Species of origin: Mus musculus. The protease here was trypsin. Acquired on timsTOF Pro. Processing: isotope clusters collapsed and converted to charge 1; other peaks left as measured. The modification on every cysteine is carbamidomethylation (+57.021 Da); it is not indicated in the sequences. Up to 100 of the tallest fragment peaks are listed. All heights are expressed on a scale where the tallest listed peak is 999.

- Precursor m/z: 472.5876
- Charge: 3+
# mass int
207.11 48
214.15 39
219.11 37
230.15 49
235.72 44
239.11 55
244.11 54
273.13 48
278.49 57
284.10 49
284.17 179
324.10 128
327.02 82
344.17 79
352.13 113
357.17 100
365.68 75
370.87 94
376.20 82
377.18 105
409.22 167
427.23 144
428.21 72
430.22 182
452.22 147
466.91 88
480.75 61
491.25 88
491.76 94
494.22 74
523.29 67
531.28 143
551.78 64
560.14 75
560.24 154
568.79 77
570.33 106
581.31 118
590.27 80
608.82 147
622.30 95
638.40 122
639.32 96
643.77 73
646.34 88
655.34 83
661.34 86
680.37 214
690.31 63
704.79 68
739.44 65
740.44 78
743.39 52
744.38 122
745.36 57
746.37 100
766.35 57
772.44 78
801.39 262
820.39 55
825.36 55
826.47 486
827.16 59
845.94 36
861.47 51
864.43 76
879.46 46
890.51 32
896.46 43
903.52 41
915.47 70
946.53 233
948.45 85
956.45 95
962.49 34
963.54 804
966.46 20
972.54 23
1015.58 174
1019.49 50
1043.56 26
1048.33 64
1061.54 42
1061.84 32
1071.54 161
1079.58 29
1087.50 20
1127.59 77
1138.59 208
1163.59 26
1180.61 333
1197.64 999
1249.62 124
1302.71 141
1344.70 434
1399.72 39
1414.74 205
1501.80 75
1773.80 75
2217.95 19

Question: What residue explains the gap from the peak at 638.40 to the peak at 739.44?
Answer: gap=101.04; residue=threonine (T); residue mass=101.05

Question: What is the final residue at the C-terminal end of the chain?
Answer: Lysine [K].

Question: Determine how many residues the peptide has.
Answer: Residue count: 12.

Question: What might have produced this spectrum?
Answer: AFAYHSTLQIHK
Confidence: 99%
Competing matches: -

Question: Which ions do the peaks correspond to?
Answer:
| m/z | ion |
|---|---|
| 1197.64 | y10 |
| 963.54 | y8 |
| 826.47 | y7 |
| 1344.70 | y11 |
| 1180.61 | y10-NH3 |
| 284.17 | y2 |
| 638.40 | y5 |
| 466.91 | prec-NH3³⁺ |
| 376.20 | y9³⁺ |
| 590.27 | b5 |
| 739.44 | y6 |
| 1019.49 | b9 |
| 219.11 | b2 |